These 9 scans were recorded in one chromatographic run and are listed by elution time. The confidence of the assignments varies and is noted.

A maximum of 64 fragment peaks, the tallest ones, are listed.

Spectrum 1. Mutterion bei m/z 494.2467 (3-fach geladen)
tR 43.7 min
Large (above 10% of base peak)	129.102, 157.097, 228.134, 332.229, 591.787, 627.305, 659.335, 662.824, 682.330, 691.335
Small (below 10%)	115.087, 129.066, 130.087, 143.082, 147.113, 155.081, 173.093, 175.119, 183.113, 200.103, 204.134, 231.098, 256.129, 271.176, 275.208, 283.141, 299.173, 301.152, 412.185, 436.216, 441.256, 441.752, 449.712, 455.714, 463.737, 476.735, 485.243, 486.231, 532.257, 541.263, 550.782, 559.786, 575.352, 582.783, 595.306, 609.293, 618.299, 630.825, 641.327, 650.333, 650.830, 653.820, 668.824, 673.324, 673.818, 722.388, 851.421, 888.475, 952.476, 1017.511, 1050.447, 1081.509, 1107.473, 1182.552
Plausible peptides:
1) VGAATETEM[Oxidation]K[Carbamidomethyl]DKK (prob. 0.35)
2) VGAATETEM[Oxidation]KDK[Carbamidomethyl]K (prob. 0.30)
3) VGAATETEM[Oxidation]KD[Carbamidomethyl]KK (prob. 0.10)
The peaks do not settle the modification site.
Precursor neutral mass: 1479.718 Da
Labelled peaks for the first candidate: 147.11 y1, 275.21 y2, 575.35 y4, 722.39 y5, 851.42 y6, 952.48 y7, 541.26 y8^2, 591.79 y9^2, 627.31 y10^2, 662.82 y11^2, 691.34 y12^2, 157.10 b2, 228.13 b3, 299.17 b4, 130.09 y1-17, 888.48 y7-64, 532.26 y8-18^2, 559.79 y9-64^2, 582.78 y9-18^2, 595.31 y10-64^2, 618.30 y10-18^2, 630.83 y11-64^2, 653.82 y11-18^2, 659.34 y12-64^2, 682.33 y12-18^2, 129.10 a2, 271.18 a4, 115.09 internal AA-28, 129.07 internal GA, 143.08 internal AA, 155.08 internal AT-18, 173.09 internal AT, 200.10 internal GAA, 231.10 internal TE, 301.15 internal K[Carbamidomethyl]D

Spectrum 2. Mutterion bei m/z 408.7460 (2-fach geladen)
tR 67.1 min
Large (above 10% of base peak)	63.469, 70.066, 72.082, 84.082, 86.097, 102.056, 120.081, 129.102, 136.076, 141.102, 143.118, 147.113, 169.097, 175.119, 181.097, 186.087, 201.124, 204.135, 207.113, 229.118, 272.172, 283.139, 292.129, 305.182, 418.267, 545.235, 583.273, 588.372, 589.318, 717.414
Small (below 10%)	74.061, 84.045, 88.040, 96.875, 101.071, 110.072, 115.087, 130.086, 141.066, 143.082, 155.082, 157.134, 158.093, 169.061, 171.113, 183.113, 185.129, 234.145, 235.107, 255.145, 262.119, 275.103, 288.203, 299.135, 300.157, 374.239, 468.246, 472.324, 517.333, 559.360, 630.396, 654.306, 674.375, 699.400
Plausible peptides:
1) VEAVLTGK (prob. 0.99)
Elemental formula: C36H65N9O12
Backbone bonds with an ion: 7 of 7
Precursor neutral mass: 815.477 Da
Order not fixed by the main ion series: none
Labelled peaks: 147.11 y1, 204.14 y2, 305.18 y3, 418.27 y4, 517.33 y5, 588.37 y6, 717.41 y7, 229.12 b2, 300.16 b3, 129.10 y1-18, 130.09 y1-17, 699.40 y7-18, 201.12 a2, 72.08 immonium V, 74.06 immonium T, 84.05 immonium E-18, 84.08 immonium K-17, 86.10 immonium L/I, 102.06 immonium E

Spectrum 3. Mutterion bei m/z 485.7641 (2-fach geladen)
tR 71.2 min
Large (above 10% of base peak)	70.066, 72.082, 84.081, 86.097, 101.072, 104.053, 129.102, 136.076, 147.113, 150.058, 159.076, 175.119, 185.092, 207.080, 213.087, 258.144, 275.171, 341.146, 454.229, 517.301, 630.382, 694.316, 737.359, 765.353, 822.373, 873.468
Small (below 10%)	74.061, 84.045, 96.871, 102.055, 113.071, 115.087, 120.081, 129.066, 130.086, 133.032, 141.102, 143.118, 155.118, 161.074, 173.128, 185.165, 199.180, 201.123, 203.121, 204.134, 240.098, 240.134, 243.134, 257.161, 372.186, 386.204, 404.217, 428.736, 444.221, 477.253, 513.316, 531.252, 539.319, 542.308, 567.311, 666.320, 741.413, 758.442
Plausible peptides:
1) PDQLLEQK (prob. 0.99)
Elemental formula: C42H71N11O15
Backbone bonds with an ion: 7 of 7
Precursor neutral mass: 969.514 Da
Order not fixed by the main ion series: none
Labelled peaks: 147.11 y1, 275.17 y2, 404.22 y3, 517.30 y4, 630.38 y5, 758.44 y6, 873.47 y7, 213.09 b2, 341.15 b3, 454.23 b4, 567.31 b5, 129.10 y1-18, 130.09 y1-17, 257.16 y2-18, 258.14 y2-17, 386.20 y3-18, 741.41 y6-17, 185.09 a2, 539.32 a5, 477.25 prec-17^2, 243.13 internal LE, 70.07 immonium P, 84.05 immonium E-18, 84.08 immonium K-17, 86.10 immonium L/I, 101.07 immonium Q, 102.06 immonium E

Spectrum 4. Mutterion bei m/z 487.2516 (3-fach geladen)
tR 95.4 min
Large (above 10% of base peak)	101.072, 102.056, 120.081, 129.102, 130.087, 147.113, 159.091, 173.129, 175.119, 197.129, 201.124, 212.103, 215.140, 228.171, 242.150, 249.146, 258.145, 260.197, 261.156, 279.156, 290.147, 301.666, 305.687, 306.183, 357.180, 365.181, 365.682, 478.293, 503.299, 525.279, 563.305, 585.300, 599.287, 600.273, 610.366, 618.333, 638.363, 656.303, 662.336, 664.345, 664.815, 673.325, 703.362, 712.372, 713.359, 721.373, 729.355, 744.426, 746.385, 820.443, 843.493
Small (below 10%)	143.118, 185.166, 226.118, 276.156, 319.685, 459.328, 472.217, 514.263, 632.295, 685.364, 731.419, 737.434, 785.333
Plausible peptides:
1) LDREAQQDGWLK with an M+1 precursor (prob. 0.99)
Elemental formula: C63H99N19O21
Backbone bonds with an ion: 7 of 11
Precursor neutral mass: 1458.733 Da (M+1 peak)
Order not fixed by the main ion series: D2-E4, Q7-D8, G9-W10
Labelled peaks: 147.11 y1, 260.20 y2, 503.30 y4, 746.39 y6, 673.33 y11^2, 514.26 b4, 585.30 b5, 713.36 b6, 357.18 b6^2, 600.27 b10^2, 129.10 y1-18, 130.09 y1-17, 729.36 y6-17, 365.18 y6-17^2, 664.82 y11-17^2, 201.12 a2, 685.36 a6, 472.22 internal DREA, 101.07 immonium Q, 102.06 immonium E, 159.09 immonium W, 365.68 y6-17^2 13C

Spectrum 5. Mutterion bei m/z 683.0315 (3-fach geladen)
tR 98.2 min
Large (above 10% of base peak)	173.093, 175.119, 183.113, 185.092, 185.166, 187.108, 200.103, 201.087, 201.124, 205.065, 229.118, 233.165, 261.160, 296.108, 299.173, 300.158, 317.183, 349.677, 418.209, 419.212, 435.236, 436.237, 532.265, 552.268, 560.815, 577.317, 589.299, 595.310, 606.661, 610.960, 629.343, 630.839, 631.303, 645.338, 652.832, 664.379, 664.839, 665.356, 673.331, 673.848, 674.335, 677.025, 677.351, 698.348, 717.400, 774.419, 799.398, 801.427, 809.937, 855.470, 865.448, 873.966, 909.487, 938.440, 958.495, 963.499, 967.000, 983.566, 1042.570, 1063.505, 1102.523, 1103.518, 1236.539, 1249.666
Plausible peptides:
1) LDAQANAIEHKPLNENLR with an M+1 precursor (prob. 0.99)
Elemental formula: C87H144N28O29
Backbone bonds with an ion: 12 of 17
Precursor neutral mass: 2046.073 Da (M+1 peak)
Order not fixed by the main ion series: A7-I8, P12-L13, N14-L17
Labelled peaks: 175.12 y1, 645.34 y5, 855.47 y7, 983.57 y8, 560.82 y9^2, 1249.67 y10, 717.40 y12^2, 774.42 y13^2, 809.94 y14^2, 873.97 y15^2, 909.49 y16^2, 606.66 y16^3, 967.00 y17^2, 229.12 b2, 300.16 b3, 532.27 b10^2, 801.43 y14-17^2, 865.45 y15-17^2, 958.50 y17-17^2, 201.12 a2, 677.03 prec-17^3, 200.10 internal AQ, 299.17 internal NAI

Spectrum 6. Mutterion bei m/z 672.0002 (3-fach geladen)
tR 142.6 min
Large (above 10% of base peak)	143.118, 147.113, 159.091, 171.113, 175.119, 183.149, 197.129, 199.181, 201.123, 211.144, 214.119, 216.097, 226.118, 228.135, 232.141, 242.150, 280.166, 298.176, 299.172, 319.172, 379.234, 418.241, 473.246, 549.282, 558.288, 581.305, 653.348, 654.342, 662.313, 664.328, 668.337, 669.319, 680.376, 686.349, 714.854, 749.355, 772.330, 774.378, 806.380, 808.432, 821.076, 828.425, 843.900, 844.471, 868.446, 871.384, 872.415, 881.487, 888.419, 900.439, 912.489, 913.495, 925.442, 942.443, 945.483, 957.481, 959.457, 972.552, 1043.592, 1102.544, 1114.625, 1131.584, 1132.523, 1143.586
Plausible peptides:
1) AGQTNLTPQFM[Oxidation]QVYVSGR with an M+1 precursor (prob. 0.98)
Elemental formula: C87H137N25O28S
Backbone bonds with an ion: 11 of 17
Precursor neutral mass: 2012.979 Da (M+1 peak)
Order not fixed by the main ion series: A1-T4, N5-L6, P8-Q9, F10-M11
Labelled peaks: 175.12 y1, 232.14 y2, 319.17 y3, 418.24 y4, 581.31 y5, 680.38 y6, 808.43 y7, 1102.54 y9, 664.33 y11^2, 714.85 y12^2, 828.43 y14^2, 686.35 b7, 668.34 b7-18, 669.32 b7-17

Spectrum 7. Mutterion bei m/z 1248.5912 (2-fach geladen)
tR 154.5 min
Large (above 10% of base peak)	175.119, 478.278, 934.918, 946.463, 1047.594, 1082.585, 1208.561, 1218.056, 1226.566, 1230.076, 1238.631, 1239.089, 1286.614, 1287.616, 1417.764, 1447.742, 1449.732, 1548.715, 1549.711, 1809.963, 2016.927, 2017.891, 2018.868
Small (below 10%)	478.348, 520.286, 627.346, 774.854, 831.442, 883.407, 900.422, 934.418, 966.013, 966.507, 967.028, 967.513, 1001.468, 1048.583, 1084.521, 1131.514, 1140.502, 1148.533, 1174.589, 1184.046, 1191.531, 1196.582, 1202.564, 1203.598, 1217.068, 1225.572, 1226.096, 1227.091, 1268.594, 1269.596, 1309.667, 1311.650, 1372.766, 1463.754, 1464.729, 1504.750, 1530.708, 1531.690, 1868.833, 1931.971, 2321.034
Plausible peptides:
1) KAQLGEGFDFDRETYGSDGVFR with an M+2 precursor (prob. 0.90)
Elemental formula: C110H160N30O37
Backbone bonds with an ion: 8 of 21
Precursor neutral mass: 2495.168 Da (M+2 peak)
Order not fixed by the main ion series: K1-E6, G7-F8, F10-D11, R12-E13, Y15-D18, G19-F21
Labelled peaks: 175.12 y1, 478.28 y4, 900.42 y8, 1001.47 y9, 1286.61 y11, 1548.72 y13, 774.85 y13^2, 934.42 y16^2, 627.35 b6, 831.44 b8, 946.46 b9, 1208.56 b11, 1268.59 y11-18, 1269.60 y11-17, 1530.71 y13-18, 1531.69 y13-17, 1191.53 b11-17, 934.92 y16^2 13C, 1287.62 y11 13C, 1549.71 y13 13C

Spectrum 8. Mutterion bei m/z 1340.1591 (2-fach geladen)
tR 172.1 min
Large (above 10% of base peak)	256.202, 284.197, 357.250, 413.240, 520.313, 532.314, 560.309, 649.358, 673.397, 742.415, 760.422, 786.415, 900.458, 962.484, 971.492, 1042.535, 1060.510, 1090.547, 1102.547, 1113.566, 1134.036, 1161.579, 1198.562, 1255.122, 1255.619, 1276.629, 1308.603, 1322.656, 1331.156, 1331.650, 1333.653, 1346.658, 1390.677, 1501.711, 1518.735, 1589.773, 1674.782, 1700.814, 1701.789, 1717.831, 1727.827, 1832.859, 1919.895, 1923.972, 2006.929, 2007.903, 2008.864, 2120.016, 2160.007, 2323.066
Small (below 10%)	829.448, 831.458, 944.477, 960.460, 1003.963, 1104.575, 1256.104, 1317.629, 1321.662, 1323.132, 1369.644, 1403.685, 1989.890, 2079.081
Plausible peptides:
1) [Carbamidomethyl]-LLEFLSSDQAQGGYAAANHEYPLK (prob. 0.70)
Precursor neutral mass: 2678.304 Da
Labelled peaks: 357.25 y3, 520.31 y4, 649.36 y5, 786.42 y6, 900.46 y7, 971.49 y8, 1042.54 y9, 1113.57 y10, 1276.63 y11, 1333.65 y12, 1390.68 y13, 1518.74 y14, 1589.77 y15, 1717.83 y16, 1832.86 y17, 1919.90 y18, 960.46 y18^2, 2006.93 y19, 1003.96 y19^2, 2120.02 y20, 1060.51 y20^2, 1134.04 y21^2, 1198.56 y22^2, 284.20 b2, 413.24 b3, 560.31 b4, 673.40 b5, 760.42 b6, 962.48 b8, 1090.55 b9, 1161.58 b10, 1346.66 b12, 1403.69 b13, 2160.01 b20, 2323.07 b21, 1501.71 y14-17, 1700.81 y16-17, 1989.89 y19-17, 742.42 b6-18, 829.45 b7-18, 944.48 b8-18, 256.20 a2, 532.31 a4, 1331.16 prec-18^2, 1331.65 prec-17^2

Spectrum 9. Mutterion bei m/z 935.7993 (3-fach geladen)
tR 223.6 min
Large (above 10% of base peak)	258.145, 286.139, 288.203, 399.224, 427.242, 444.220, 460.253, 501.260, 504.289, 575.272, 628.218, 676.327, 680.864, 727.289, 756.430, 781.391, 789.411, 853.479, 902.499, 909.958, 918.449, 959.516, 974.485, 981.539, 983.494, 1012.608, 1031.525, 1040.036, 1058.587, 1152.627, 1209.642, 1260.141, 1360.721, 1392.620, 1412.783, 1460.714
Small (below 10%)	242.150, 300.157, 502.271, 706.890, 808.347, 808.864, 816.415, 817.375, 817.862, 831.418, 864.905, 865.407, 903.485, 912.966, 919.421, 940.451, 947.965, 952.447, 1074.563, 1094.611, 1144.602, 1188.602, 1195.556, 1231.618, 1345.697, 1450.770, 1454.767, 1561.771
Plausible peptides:
1) DGIGSGWVEHPEQPGSLVGLLTDGDLR with an M+1 precursor (prob. 0.90)
Elemental formula: C122H190N34O42
Backbone bonds with an ion: 12 of 26
Precursor neutral mass: 2804.376 Da (M+1 peak)
Order not fixed by the main ion series: D1-I3, S5-Q13, P14-S16, G24-D25, L26-R27
Labelled peaks: 288.20 y2, 460.25 y4, 575.27 y5, 676.33 y6, 789.41 y7, 902.50 y8, 959.52 y9, 1058.59 y10, 1412.78 y14, 706.89 y14^2, 1231.62 y23^2, 1260.14 y24^2, 286.14 b3, 1392.62 b13, 817.38 b16^2, 808.86 b16-17^2, 864.91 b17-18^2, 865.41 b17-17^2, 258.15 a3

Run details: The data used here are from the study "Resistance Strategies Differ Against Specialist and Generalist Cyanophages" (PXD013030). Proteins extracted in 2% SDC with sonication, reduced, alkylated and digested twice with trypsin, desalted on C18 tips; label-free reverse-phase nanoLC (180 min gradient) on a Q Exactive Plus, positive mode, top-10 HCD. Recorded for this sample: organism: Synechococcus; treatment: cyanophage infection. Enzyme: trypsin. Fragmentation mode: HCD.